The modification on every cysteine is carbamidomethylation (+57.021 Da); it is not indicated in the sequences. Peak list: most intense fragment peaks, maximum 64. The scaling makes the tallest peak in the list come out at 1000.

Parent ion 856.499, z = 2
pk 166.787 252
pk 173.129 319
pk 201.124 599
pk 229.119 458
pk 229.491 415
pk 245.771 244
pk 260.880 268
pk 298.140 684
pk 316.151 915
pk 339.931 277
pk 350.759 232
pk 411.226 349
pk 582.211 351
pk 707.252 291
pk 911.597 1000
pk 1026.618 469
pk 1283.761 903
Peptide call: DLSIGSIDPVVVELKK
Probability: 90%
Also possible: none found
Mods: none
Precursor neutral mass: 1710.983 Da
Peaks accounted for: {"201.124": "a2", "229.119": "b2", "298.140": "b3-H2O", "316.151": "b3", "411.226": "b4-H2O", "911.597": "y8", "1026.618": "y9", "1283.761": "y12"}

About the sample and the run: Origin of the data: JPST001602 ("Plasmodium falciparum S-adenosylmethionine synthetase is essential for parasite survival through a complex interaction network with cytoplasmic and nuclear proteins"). Sample conditions: organism: Plasmodium falciparum; strain: NF54; extract: streptavidin pull-down of biotinylated proteins; method: nanoLC-MS/MS Orbitrap Exploris 480 DDA positive mode. Proteins were cut into peptides with trypsin. Fragmentation | HCD.